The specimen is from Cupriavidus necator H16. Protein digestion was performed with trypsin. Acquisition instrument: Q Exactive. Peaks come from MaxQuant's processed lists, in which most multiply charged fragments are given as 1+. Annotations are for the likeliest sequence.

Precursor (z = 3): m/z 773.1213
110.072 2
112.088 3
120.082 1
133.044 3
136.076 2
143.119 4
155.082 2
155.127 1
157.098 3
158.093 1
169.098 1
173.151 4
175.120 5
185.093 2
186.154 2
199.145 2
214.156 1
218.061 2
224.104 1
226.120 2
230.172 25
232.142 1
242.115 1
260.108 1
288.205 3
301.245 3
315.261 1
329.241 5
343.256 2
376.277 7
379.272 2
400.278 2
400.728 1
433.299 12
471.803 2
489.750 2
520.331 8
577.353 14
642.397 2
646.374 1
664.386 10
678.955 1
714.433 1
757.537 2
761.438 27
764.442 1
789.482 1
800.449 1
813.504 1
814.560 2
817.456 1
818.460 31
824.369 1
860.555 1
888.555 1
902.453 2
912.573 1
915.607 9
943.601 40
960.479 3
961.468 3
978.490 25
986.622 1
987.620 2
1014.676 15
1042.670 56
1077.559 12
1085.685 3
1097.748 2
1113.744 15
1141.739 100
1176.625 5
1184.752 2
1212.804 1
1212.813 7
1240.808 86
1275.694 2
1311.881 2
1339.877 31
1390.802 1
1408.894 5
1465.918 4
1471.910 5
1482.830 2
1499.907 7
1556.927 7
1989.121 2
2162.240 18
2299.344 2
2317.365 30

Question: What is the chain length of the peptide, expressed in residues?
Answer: 17 residues in total.

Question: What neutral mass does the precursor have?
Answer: (m/z − 1.00728) × 3 = 2316.342 Da.

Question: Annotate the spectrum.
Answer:
m/z 133.044: Imm-C(cam)
m/z 155.082: internal GP
m/z 157.098: internal PS-CO
m/z 185.093: internal PS
m/z 199.145: internal VV
m/z 218.061: internal C(+57.02)G
m/z 224.104: internal GPS-H2O
m/z 230.172: tag ion
m/z 242.115: internal GPS
m/z 260.108: internal VC(+57.02)
m/z 301.245: a1+
m/z 329.241: b1+
m/z 376.277: y1+
m/z 379.272: b3++
m/z 400.278: b2+
m/z 400.728: y7-H2O++
m/z 433.299: y2+
m/z 489.750: y8++
m/z 520.331: y3+
m/z 577.353: y4+
m/z 646.374: y5-H2O+
m/z 664.386: y5+
m/z 757.537: b3+
m/z 761.438: y6+
m/z 800.449: y7-H2O+
m/z 814.560: b4+
m/z 818.460: y7+
m/z 915.607: a5+
m/z 943.601: b5+
m/z 960.479: y8-H2O+
m/z 961.468: y8-NH3+
m/z 978.490: y8+
m/z 1014.676: a6+
m/z 1042.670: b6+
m/z 1077.559: y9+
m/z 1113.744: a7+
m/z 1141.739: b7+
m/z 1176.625: y10+
m/z 1212.813: a8+
m/z 1240.808: b8+
m/z 1275.694: y11+
m/z 1311.881: a9+
m/z 1339.877: b9+
m/z 1471.910: a10+
m/z 1499.907: b10+
m/z 1556.927: b11+
m/z 1989.121: y16+
m/z 2317.365: parent+

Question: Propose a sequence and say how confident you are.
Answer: (+229.16)-VAK(+229.16)GEVVVVC(+57.02)GPSGSGK(+229.16) 99%

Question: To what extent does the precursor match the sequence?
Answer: Theoretical m/z = 773.1221, thus error = -1.0 ppm.

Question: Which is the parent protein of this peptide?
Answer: ABC-type transporter, ATPase component: PAAT family (H16_A0475, Q0KEE6), residues 24 to 40.